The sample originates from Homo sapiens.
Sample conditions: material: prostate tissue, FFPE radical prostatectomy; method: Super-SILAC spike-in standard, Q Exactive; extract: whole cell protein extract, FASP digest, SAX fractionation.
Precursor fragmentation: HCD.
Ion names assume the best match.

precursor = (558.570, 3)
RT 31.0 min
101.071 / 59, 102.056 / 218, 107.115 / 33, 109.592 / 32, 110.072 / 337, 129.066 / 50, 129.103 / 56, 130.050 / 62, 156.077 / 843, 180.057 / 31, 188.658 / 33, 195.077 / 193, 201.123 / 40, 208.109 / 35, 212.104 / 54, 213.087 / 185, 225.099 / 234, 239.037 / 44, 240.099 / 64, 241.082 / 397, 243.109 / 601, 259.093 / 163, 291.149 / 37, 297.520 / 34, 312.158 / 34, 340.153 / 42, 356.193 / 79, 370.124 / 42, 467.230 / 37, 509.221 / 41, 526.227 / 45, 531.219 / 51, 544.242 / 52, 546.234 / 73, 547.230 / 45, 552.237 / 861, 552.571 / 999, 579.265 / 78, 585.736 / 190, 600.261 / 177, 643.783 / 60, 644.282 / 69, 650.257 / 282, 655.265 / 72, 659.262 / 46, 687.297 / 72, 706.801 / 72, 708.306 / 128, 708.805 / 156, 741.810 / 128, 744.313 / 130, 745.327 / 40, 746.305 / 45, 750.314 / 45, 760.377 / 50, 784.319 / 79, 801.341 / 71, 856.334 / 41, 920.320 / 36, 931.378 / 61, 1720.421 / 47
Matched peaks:
a1: 101.071
E immonium: 102.056
H immonium: 110.072
y1: 156.077
internal IS: 201.123
y2-18: 225.099
b2-18: 240.099
b2-17: 241.082
y2: 243.109
internal EE: 259.093
y3: 356.193
b3-17: 370.124
y4-18: 467.230
p-18^3: 552.237
p-17^3: 552.571
y10^2: 579.265
b10-18^2: 585.736
y5: 600.261
y11^2: 643.783
y11^2 iso1: 644.282
b11-18^2: 650.257
b5-17: 655.265
b11^2: 659.262
y6: 687.297
b12-18^2: 706.801
y12^2: 708.306
y12^2 iso1: 708.805
y7: 744.313
b13-18^2: 750.314
b6-17: 784.319
b6: 801.341
Candidate: QEEEREQGSDEISH picked at isotope +1 (very likely); alternatively Q[Deamidated]EEEREQGSDEISH (long shot)
Deamidation and a 13C precursor both add about 1 Da.
Modifications: none
Chemical formula: C65H101N21O31
Calculated mass: 1671.6972 Da
Matched intensity: 80%
Source protein: Caldesmon (CALD1, Q05682)